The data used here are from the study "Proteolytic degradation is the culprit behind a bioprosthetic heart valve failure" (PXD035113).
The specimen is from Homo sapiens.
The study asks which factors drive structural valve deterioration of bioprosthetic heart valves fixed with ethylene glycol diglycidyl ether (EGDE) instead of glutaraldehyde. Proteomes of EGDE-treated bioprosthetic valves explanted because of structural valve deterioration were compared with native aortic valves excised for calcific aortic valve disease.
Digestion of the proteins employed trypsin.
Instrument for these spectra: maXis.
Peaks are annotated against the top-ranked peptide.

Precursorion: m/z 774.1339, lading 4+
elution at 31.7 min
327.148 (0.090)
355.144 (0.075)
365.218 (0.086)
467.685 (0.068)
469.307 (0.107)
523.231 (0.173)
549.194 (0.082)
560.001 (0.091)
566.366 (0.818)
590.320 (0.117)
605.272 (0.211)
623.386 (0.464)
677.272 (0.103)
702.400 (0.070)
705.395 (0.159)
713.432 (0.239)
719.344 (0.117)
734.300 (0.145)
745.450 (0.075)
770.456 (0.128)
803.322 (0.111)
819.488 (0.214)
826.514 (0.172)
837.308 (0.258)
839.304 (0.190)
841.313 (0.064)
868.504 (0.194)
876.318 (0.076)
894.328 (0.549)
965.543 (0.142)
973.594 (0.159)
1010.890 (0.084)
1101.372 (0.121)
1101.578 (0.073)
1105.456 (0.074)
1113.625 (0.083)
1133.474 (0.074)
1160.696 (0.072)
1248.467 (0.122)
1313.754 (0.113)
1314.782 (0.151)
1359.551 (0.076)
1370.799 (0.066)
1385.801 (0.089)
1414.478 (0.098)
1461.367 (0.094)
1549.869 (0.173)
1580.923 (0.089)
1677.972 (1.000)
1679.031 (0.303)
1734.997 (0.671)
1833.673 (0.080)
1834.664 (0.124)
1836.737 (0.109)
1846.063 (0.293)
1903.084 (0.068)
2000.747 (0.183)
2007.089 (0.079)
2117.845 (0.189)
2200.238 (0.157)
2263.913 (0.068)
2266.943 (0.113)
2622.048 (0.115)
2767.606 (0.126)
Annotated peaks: 469.307 y4, 566.366 y5 +P, 713.432 y6 +F, 826.514 y7 +L, 973.594 y8 +F, 1313.754 y12, 1580.923 y15 +PVA, 1677.972 y16 +P, 560.001 y16+++, 1846.063 y18 +PA, 2200.238 y21 +PPC(cam), 734.300 b5, 894.328 b6 +C(cam), 1248.467 b9 +PPC(cam), 876.318 b6-H2O, 355.144 int(C(cam)PP), 365.218 int(APPV), 523.231 int(PPC(cam)PA)
Top hit: (cam)-KC(cam)C(cam)VEC(cam)PPC(cam)PAPPVAGPSVFLFPPKPK - 20% or K(cam)C(cam)C(cam)VEC(cam)PPC(cam)PAPPVAGPSVFLFPPKPK - 10% or KC(cam)C(cam)VE(cam)C(cam)PPC(cam)PAPPVAGPSVFLFPPKPK - 5%
Too few site-determining ions to place the modification firmly.
Neutral mass: 3092.506 Da